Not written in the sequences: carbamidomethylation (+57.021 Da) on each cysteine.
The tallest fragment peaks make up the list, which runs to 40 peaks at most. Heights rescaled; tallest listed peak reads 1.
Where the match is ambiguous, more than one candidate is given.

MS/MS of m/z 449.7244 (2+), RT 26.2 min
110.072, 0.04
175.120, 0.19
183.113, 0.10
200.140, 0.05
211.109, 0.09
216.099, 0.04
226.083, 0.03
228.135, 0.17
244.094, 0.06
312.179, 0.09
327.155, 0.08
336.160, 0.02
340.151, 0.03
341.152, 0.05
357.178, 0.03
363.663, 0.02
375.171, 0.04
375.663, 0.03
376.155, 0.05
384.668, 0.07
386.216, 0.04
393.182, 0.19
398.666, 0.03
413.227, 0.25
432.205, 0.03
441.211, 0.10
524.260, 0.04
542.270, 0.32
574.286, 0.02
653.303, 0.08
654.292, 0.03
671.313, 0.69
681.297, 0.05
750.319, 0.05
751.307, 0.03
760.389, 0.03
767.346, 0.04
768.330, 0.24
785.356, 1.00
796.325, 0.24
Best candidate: INQ(+0.98)ETHR - 0.99
Monoisotopic mass: 897.4304 Da; Precursor mass error: +4.2 ppm; Explained intensity: 83%; Bonds covered: 6 of 6; Protein match: 30S ribosomal protein S1 (rpsA, Q2KE13); Residues: 254-260; Protein's organism: Rhizobium etli; Observed mass: 897.434 Da
What each peak is: 110.07 is immonium H, 175.12 is y1, 200.14 is a2, 211.11 is b2-NH3, 216.10 is internal-NQ(+0.98)-CO, 228.14 is b2, 244.09 is internal-NQ(+0.98), 312.18 is y2, 327.16 is y5-H2O++, 336.16 is y5++, 340.15 is b3-NH3, 357.18 is b3, 384.67 is y6-NH3++, 393.18 is y6++, 413.23 is y3, 441.21 is precursor-NH3++, 524.26 is y4-H2O, 542.27 is y4, 653.30 is y5-H2O, 654.29 is y5-NH3, 671.31 is y5, 767.35 is y6-H2O, 768.33 is y6-NH3, 785.36 is y6

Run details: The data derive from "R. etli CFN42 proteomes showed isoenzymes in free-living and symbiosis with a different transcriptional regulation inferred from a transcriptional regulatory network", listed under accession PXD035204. Derived from Rhizobium etli CFN 42. The sample: strain: CFN42; material: free-living cells; setting: free-living culture; time: 6 h growth; medium: minimal medium with ammonium chloride and succinate. Enzymatic digestion was performed using trypsin. Fragment spectra were generated by HCD and measured on LTQ.